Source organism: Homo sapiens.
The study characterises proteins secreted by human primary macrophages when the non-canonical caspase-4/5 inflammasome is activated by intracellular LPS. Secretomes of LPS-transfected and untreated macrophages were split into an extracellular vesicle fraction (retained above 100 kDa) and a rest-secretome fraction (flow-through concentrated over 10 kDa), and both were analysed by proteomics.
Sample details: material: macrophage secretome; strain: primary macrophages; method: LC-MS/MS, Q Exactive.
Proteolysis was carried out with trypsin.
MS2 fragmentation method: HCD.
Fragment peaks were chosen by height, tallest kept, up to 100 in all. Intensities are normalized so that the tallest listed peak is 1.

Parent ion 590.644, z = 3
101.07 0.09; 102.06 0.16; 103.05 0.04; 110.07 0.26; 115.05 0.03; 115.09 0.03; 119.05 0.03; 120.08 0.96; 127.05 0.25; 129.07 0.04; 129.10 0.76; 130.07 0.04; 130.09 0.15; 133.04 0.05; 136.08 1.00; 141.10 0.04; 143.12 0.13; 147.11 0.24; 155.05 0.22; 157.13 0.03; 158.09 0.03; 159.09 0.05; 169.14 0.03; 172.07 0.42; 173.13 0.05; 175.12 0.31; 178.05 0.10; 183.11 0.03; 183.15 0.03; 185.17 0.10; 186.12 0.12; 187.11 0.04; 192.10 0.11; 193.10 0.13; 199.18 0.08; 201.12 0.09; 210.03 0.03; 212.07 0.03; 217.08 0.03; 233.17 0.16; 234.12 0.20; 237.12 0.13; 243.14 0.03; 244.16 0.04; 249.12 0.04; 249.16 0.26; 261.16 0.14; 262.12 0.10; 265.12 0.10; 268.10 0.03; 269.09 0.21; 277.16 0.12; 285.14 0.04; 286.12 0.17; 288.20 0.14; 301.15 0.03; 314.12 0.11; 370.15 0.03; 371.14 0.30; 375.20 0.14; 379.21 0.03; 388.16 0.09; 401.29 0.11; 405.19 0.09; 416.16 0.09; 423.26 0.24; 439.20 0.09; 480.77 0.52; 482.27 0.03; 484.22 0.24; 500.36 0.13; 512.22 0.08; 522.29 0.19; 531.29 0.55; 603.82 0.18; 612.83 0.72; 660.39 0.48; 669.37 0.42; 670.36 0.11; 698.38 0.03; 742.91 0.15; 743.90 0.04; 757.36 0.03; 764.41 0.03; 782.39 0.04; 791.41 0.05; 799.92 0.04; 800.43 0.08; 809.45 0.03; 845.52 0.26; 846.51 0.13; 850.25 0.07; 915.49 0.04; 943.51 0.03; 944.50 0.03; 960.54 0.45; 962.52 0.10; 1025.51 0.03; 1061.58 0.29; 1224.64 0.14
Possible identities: {"GNNFLYTN[Deamidated]GKC[Carbamidomethyl]VILR": 0.99}
Elemental formula: C78H124N22O23S; Share of listed intensity explained: 64%; Backbone bonds with an ion: 12 of 14; Organism: Homo sapiens
Peaks accounted for: 175.12 = y1, 288.20 = y2, 401.29 = y3, 500.36 = y4, 660.39 = y5, 423.26 = y7 2+, 960.54 = y8, 480.77 = y8 2+, 1061.58 = y9, 531.29 = y9 2+, 1224.64 = y10, 612.83 = y10 2+, 669.37 = y11 2+, 742.91 = y12 2+, 799.92 = y13 2+, 172.07 = b2, 286.12 = b3, 158.09 = y1-NH3, 943.51 = y8-NH3, 522.29 = y9-H2O 2+, 603.82 = y10-H2O 2+, 791.41 = y13-NH3 2+, 155.05 = b2-NH3, 268.10 = b3-H2O, 269.09 = b3-NH3, 416.16 = b4-NH3, 186.12 = GK internal, 217.08 = TN[Deamidated] internal, 233.17 = FL-CO internal, 234.12 = NF-CO internal, 237.12 = YT-CO internal, 249.16 = LY-CO internal, 261.16 = FL internal, 262.12 = NF internal, 265.12 = YT internal, 277.16 = LY internal, 301.15 = N[Deamidated]GK internal, 375.20 = NFL internal, 120.08 = F immonium, 133.04 = C(cam) immonium, 136.08 = Y immonium